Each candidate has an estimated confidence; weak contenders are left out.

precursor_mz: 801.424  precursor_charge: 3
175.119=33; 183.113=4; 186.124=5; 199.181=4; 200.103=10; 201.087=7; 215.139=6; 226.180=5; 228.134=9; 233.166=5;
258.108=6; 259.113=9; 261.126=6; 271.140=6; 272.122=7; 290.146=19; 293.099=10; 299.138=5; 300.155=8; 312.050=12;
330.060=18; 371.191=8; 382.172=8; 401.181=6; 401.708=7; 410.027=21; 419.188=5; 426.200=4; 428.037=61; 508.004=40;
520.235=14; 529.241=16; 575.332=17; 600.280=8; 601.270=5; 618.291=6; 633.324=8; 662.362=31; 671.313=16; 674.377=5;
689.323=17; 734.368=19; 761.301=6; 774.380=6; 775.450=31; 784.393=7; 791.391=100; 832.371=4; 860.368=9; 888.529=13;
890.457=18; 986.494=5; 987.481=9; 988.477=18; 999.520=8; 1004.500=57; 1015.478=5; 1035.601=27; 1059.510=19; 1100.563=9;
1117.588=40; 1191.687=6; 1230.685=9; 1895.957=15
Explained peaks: y1 +R (175.119) | y2 +D (290.146) | y3 +E (419.188) | y4 +T (520.235) | y5 +L (633.324) | y6 +T (734.368) | y7 +G (791.391) | y8 +V (890.457) | y9 +N (1004.500) | y10 +I (1117.588) | b2 +EA (201.087) | b3 +A (272.122) | b6 +QFA (618.291) | b7 +A (689.323) | b10 +IAD (988.477) | b11 +A (1059.510) | y3-H2O (401.181) | y9-H2O (986.494) | y9-NH3 (987.481) | y10-NH3 (1100.563) | b4-H2O (382.172) | b5-H2O (529.241) | b6-H2O (600.280) | b7-H2O (671.313) | b8-H2O (784.393) | int. AQ (200.103) | int. TL (215.139) | int. IN (228.134) | int. ADA (258.108) | int. AAQ (271.140) | int. IAD (300.155) | int. AIAD (371.191)
ID: EAAQFAAIADALLINVGTLTEDR 0.99
Modified residues: none | Formula: C105H172N28O36 | Calculated mass: 2401.2489 Da

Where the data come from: Proteins were subjected to digestion with trypsin.